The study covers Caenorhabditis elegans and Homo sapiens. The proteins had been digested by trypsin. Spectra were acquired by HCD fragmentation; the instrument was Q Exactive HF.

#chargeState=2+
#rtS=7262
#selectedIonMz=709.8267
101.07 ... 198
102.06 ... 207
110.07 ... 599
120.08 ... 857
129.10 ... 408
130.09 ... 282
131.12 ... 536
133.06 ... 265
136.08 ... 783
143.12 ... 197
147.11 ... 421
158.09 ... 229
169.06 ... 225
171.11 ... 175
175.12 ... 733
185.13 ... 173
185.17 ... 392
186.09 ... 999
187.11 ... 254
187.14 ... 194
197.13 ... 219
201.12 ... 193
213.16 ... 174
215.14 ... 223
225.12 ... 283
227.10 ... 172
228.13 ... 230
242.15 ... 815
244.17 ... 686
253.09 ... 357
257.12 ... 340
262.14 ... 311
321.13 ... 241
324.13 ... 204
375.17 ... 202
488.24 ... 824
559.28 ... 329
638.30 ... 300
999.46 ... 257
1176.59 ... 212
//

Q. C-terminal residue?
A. Lysine, symbol K.

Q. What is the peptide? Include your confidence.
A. ANAYDFVC[+57.0215]SFPK
Match confidence: 0.99

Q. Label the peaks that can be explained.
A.
186.09: b2
120.08: F immonium
136.08: Y immonium
244.17: y2
147.11: y1
129.10: y1-H2O
257.12: b3
638.30: y5
130.09: y1-NH3
999.46: y8
158.09: a2
169.06: b2-NH3

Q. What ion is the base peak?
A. m/z 186.09 represents b2, namely the first 2 residues (AN), charge 1+.

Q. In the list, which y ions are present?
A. y1, y2, y5 and y8.

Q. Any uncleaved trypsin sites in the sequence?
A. Count: 0.

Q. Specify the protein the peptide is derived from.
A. p-GlycoProtein related (pgp-6, Q22656, Caenorhabditis elegans), residues 496 to 507; the same sequence is also encoded elsewhere (other genes: 1).